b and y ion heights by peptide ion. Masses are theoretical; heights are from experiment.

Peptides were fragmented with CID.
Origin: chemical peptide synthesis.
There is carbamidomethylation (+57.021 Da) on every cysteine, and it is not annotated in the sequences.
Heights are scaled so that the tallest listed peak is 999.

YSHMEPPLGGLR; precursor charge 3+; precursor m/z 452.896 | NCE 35
- 175.12;8 y1
- 194.58;1 b3²⁺
- 201.63;12 y4²⁺
- 251.10;3 b2
- 258.17;1 y5²⁺
- 288.20;13 y2
- 306.70;110 y6²⁺
- 324.63;22 b5²⁺
- 345.22;91 y3
- 355.22;823 y7²⁺
- 373.15;253 b6²⁺
- 388.16;10 b3
- 402.25;999 y4
- 419.74;5 y8²⁺
- 421.68;671 b7²⁺
- 478.22;591 b8²⁺
- 485.26;17 y9²⁺
- 506.73;91 b9²⁺
- 515.33;296 y5
- 519.20;8 b4
- 535.24;20 b10²⁺
- 553.79;11 y10²⁺
- 597.31;16 y11²⁺
- 612.38;198 y6
- 648.24;284 b5
- 709.44;21 y7
- 745.30;85 b6
- 838.48;1 y8
- 842.35;3 b7
- 955.43;4 b8
- 969.52;1 y9
- 1069.48;1 b10

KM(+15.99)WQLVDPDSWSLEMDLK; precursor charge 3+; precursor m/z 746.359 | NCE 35
- 260.20;71 y2
- 276.14;34 b2
- 318.16;38 y5²⁺
- 352.18;48 b5²⁺
- 374.70;38 y6²⁺
- 375.22;125 y3
- 401.72;149 b6²⁺
- 418.22;47 y7²⁺
- 459.23;174 b7²⁺
- 462.22;81 b3
- 506.26;303 y4
- 507.76;55 b8²⁺
- 511.25;141 y8²⁺
- 565.27;103 b9²⁺
- 590.28;194 b4
- 608.79;226 b10²⁺
- 612.28;152 y10²⁺
- 635.31;521 y5
- 660.81;999 y11²⁺
- 701.83;590 b11²⁺
- 703.36;649 b5
- 801.88;281 b13²⁺
- 802.43;712 b6
- 835.42;689 y7
- 866.41;379 b14²⁺
- 888.43;125 y15²⁺
- 917.45;638 b7
- 1014.51;123 b8
- 1021.50;182 y8
- 1045.98;424 b17²⁺
- 1054.99;124 y17²⁺
- 1108.53;106 y9
- 1129.53;59 b9
- 1216.57;112 b10
- 1223.56;49 y10
- 1320.61;108 y11
- 1435.64;155 y12
- 1602.76;5 b13

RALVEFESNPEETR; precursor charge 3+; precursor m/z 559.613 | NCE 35
- 171.12;1 b3²⁺
- 175.12;13 y1
- 203.11;6 y3²⁺
- 220.65;3 b4²⁺
- 228.15;6 b2
- 276.17;108 y2
- 285.17;20 b5²⁺
- 316.16;635 y5²⁺
- 341.23;27 b3
- 358.71;83 b6²⁺
- 373.18;121 y6²⁺
- 405.21;68 y3
- 416.69;173 y7²⁺
- 423.23;389 b7²⁺
- 440.30;125 b4
- 466.75;266 b8²⁺
- 481.21;50 y8²⁺
- 523.77;311 b9²⁺
- 534.25;70 y4
- 569.34;315 b5
- 572.29;37 b10²⁺
- 619.27;21 y10²⁺
- 631.30;999 y5
- 636.81;50 b11²⁺
- 668.80;6 y11²⁺
- 701.34;119 b12²⁺
- 716.41;140 b6
- 745.35;160 y6
- 751.86;21 b13²⁺
- 760.86;5 y13²⁺
- 832.38;213 y7
- 845.45;226 b7
- 932.48;65 b8
- 961.42;26 y8
- 1046.53;152 b9
- 1108.49;5 y9

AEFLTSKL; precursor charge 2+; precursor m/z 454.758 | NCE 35
- 132.10;66 y1
- 201.09;452 b2
- 260.20;54 y2
- 281.18;2 y5²⁺
- 347.23;150 y3
- 348.16;328 b3
- 354.72;116 y6²⁺
- 389.21;282 b7²⁺
- 419.24;16 y7²⁺
- 448.28;354 y4
- 461.24;148 b4
- 561.36;283 y5
- 562.29;207 b5
- 649.32;104 b6
- 708.43;999 y6
- 777.41;587 b7
- 837.47;10 y7

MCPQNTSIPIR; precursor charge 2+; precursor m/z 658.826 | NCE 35
- 288.20;3 y2
- 292.08;262 b2
- 293.19;23 y5²⁺
- 385.26;390 y3
- 389.13;3 b3
- 464.76;3 y8²⁺
- 498.34;46 y4
- 513.29;768 y9²⁺
- 517.19;18 b4
- 585.37;70 y5
- 593.31;74 y10²⁺
- 631.23;38 b5
- 686.42;45 y6
- 732.28;27 b6
- 800.46;51 y7
- 819.31;23 b7
- 928.52;15 y8
- 932.40;200 b8
- 1025.57;999 y9
- 1029.45;2 b9
- 1142.53;21 b10
- 1185.60;7 y10

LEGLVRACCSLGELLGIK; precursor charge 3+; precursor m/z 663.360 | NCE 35
- 243.13;481 b2
- 260.20;22 y2
- 272.20;9 y5²⁺
- 300.16;180 b3
- 317.22;110 y3
- 365.23;13 y7²⁺
- 370.23;21 b7²⁺
- 413.24;124 b4
- 430.30;79 y4
- 450.24;78 b8²⁺
- 465.29;14 y9²⁺
- 512.31;75 b5
- 543.39;108 y5
- 545.30;109 y10²⁺
- 573.77;101 b10²⁺
- 625.32;114 y11²⁺
- 630.32;463 b11²⁺
- 658.83;12 b12²⁺
- 668.41;16 b6
- 672.43;91 y6
- 723.35;62 b13²⁺
- 729.45;999 y7
- 738.89;425 y13²⁺
- 739.45;425 b7
- 779.89;45 b14²⁺
- 836.43;84 b15²⁺
- 842.53;175 y8
- 864.94;114 b16²⁺
- 873.47;395 y16²⁺
- 899.48;56 b8
- 929.57;216 y9
- 937.99;45 y17²⁺
- 1059.51;9 b9
- 1089.60;58 y10
- 1146.54;27 b10
- 1249.63;4 y11
- 1259.62;4 b11
- 1316.64;1 b12
- 1320.67;1 y12

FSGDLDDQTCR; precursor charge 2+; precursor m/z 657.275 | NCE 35
- 235.11;111 b2
- 292.13;13 b3
- 335.15;145 y2
- 340.15;3 y5²⁺
- 407.16;199 b4
- 436.20;327 y3
- 454.20;57 y7²⁺
- 511.71;11 y8²⁺
- 520.24;212 b5
- 540.22;238 y9²⁺
- 564.26;236 y4
- 583.74;233 y10²⁺
- 635.27;242 b6
- 679.28;506 y5
- 750.29;159 b7
- 794.31;999 y6
- 878.35;74 b8
- 907.39;420 y7
- 979.40;43 b9
- 1022.42;108 y8
- 1079.44;462 y9
- 1139.43;42 b10
- 1166.47;71 y10

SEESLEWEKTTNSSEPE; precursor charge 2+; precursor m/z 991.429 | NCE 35
- 346.12;6 b3
- 374.16;16 y3
- 433.16;6 b4
- 461.19;9 y4
- 546.24;15 b5
- 548.22;26 y5
- 561.25;2 y10²⁺
- 610.28;2 b10²⁺
- 654.29;1 y11²⁺
- 662.26;22 y6
- 675.28;47 b6
- 717.82;6 b12²⁺
- 761.34;20 b13²⁺
- 763.31;26 y7
- 775.35;3 y13²⁺
- 804.85;11 b14²⁺
- 818.87;6 y14²⁺
- 861.36;78 b7
- 864.36;51 y8
- 869.38;108 b15²⁺
- 883.39;19 y15²⁺
- 917.90;57 b16²⁺
- 990.41;1 b8
- 1118.50;44 b9
- 1121.50;103 y10
- 1219.55;77 b10
- 1307.57;128 y11
- 1320.60;88 b11
- 1434.64;132 b12
- 1436.62;68 y12
- 1521.67;78 b13
- 1549.70;7 y13
- 1608.70;77 b14
- 1636.73;9 y14
- 1737.74;999 b15
- 1834.80;1 b16

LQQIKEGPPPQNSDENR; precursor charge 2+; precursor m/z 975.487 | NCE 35
- 289.16;59 y2
- 370.21;233 b3
- 418.20;159 y3
- 480.21;4 y8²⁺
- 483.29;88 b4
- 496.28;12 b9²⁺
- 528.74;16 y9²⁺
- 533.23;39 y4
- 611.39;42 b5
- 620.26;75 y5
- 670.30;8 y12²⁺
- 734.31;214 y6
- 734.34;214 y13²⁺
- 740.43;319 b6
- 766.89;15 b14²⁺
- 790.89;86 y14²⁺
- 797.45;281 b7
- 831.41;2 b15²⁺
- 854.92;112 y15²⁺
- 862.36;13 y7
- 888.43;7 b16²⁺
- 894.50;68 b8
- 918.95;60 y16²⁺
- 959.42;131 y8
- 991.56;15 b9
- 1056.47;277 y9
- 1088.61;28 b10
- 1153.52;768 y10
- 1210.54;999 y11
- 1216.67;39 b11
- 1330.71;44 b12
- 1339.59;462 y12
- 1417.74;19 b13
- 1467.68;258 y13
- 1532.77;170 b14
- 1580.77;54 y14
- 1661.81;66 b15
- 1708.82;20 y15
- 1775.86;17 b16

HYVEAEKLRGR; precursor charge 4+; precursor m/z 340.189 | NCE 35
- 130.09;25 y3³⁺
- 175.12;31 y1
- 194.62;18 y3²⁺
- 210.48;15 y5³⁺
- 232.14;20 y2
- 251.17;115 y4²⁺
- 253.49;5 y6³⁺
- 265.12;126 b4²⁺
- 277.17;999 y7³⁺
- 301.13;187 b2
- 315.21;377 y5²⁺
- 320.19;46 y8³⁺
- 324.17;41 b8³⁺
- 353.21;40 y9³⁺
- 365.16;40 b6²⁺
- 376.20;15 b9³⁺
- 379.74;593 y6²⁺
- 388.24;18 y3
- 400.20;285 b3
- 407.56;234 y10³⁺
- 415.25;658 y7²⁺
- 429.21;17 b7²⁺
- 479.78;331 y8²⁺
- 501.33;18 y4
- 529.24;286 b4
- 529.31;286 y9²⁺
- 563.80;1 b9²⁺
- 592.31;1 b10²⁺
- 600.28;43 b5
- 729.32;7 b6

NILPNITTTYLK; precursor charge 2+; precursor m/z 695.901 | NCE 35
- 228.13;82 b2
- 260.20;7 y2
- 341.22;255 b3
- 420.25;1 y7²⁺
- 423.26;15 y3
- 438.27;10 b4
- 477.27;8 y8²⁺
- 524.31;10 y4
- 525.80;110 y9²⁺
- 552.31;10 b5
- 582.34;273 y10²⁺
- 625.36;24 y5
- 638.88;23 y11²⁺
- 665.40;37 b6
- 726.40;40 y6
- 766.45;14 b7
- 839.49;15 y7
- 867.49;11 b8
- 953.53;18 y8
- 968.54;15 b9
- 1050.58;999 y9
- 1131.60;14 b10
- 1163.67;211 y10
- 1244.69;23 b11
- 1276.75;3 y11

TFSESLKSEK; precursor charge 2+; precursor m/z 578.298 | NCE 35
- 249.12;141 b2
- 276.16;12 y2
- 336.16;25 b3
- 346.20;16 y6²⁺
- 363.19;137 y3
- 397.21;1 b7²⁺
- 410.72;8 y7²⁺
- 454.24;444 y8²⁺
- 465.20;21 b4
- 491.28;74 y4
- 505.25;8 b9²⁺
- 527.77;166 y9²⁺
- 552.23;52 b5
- 604.37;66 y5
- 665.31;27 b6
- 691.40;213 y6
- 793.41;21 b7
- 820.44;145 y7
- 880.44;25 b8
- 907.47;999 y8
- 1009.48;86 b9
- 1054.54;12 y9

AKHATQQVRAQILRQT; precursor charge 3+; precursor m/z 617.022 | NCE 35
- 200.14;29 b2
- 248.12;6 y2
- 255.15;1 b5²⁺
- 259.16;1 y4²⁺
- 319.17;44 b6²⁺
- 337.20;18 b3
- 383.20;4 b7²⁺
- 404.23;7 y3
- 408.24;23 b4
- 415.25;2 y7²⁺
- 493.30;44 y8²⁺
- 509.28;14 b5
- 510.79;29 b9²⁺
- 517.31;40 y4
- 542.83;40 y9²⁺
- 546.31;16 b10²⁺
- 606.86;14 y10²⁺
- 610.34;4 b11²⁺
- 630.39;9 y5
- 637.34;5 b6
- 666.88;18 b12²⁺
- 670.89;44 y11²⁺
- 721.42;435 y12²⁺
- 723.42;16 b13²⁺
- 756.93;841 y13²⁺
- 758.45;79 y6
- 765.40;9 b7
- 801.47;30 b14²⁺
- 825.46;999 y14²⁺
- 829.49;14 y7
- 864.47;12 b8
- 865.50;9 b15²⁺
- 889.51;1 y15²⁺
- 985.59;3 y8
- 1020.57;2 b9
- 1091.61;1 b10
- 1219.67;1 b11
- 1332.75;1 b12

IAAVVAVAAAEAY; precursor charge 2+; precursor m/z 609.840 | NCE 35
- 182.08;64 y1
- 185.13;30 b2
- 253.12;188 y2
- 256.17;16 b3
- 355.23;110 b4
- 382.16;79 y3
- 453.20;102 y4
- 454.30;135 b5
- 524.24;265 y5
- 525.34;235 b6
- 595.27;999 y6
- 624.41;702 b7
- 694.34;141 y7
- 695.45;196 b8
- 765.38;159 y8
- 766.48;167 b9
- 837.52;254 b10
- 864.45;54 y9
- 963.51;14 y10
- 966.56;452 b11
- 1034.55;145 y11
- 1037.60;225 b12
- 1105.59;11 y12